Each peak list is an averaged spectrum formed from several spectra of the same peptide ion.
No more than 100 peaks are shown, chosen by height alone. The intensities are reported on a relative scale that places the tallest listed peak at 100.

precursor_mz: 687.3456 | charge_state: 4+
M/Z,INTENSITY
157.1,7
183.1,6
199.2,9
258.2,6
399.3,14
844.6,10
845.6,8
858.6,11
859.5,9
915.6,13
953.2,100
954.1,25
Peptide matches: {"SSVLLDVKPWDDETDMAKLEEAVR": "60%"}
Annotated peaks: y7 at 844.6 | y8 at 915.6 | y16^2 at 953.2

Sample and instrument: Material from Zea mays was analysed. The method of fragmentation was HCD. Fragment masses are of low resolution, good to about 0.5 m/z.